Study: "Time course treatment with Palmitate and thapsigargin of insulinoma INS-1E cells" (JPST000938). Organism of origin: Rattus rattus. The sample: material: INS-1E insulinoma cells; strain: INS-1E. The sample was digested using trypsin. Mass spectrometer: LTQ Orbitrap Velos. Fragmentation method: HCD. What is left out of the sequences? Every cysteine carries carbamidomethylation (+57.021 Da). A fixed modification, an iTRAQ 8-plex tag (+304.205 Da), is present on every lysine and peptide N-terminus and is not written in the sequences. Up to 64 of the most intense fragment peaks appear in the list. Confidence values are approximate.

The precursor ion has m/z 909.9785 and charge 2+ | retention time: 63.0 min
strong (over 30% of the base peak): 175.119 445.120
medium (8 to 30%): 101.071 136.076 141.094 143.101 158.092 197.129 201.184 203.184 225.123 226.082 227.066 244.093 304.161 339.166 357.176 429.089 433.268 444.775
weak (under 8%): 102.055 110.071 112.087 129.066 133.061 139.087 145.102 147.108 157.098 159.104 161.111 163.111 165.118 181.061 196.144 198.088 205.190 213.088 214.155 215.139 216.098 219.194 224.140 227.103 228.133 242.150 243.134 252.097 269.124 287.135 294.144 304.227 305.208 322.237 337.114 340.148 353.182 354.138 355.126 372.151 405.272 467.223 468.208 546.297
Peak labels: 175.119 is y1+; 304.161 is y2+; 546.297 is y4+; 433.268 is b1+; 158.092 is y1-NH3+; 287.135 is y2-NH3+; 405.272 is a1+; 101.071 is imm(Q); 102.055 is imm(E); 112.087 is imm(R-NH3); 305.208 is tag ion
Sequence: QIQDQLNELEER
Match confidence: high
Monoisotopic mass: 1817.9426 Da
Precursor error: -0.1 ppm
Matched intensity: 22%
Bond coverage: 4 of 11
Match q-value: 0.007
Observed mass: 1817.942 Da
Order taken from the database: I2-E8, L9-E10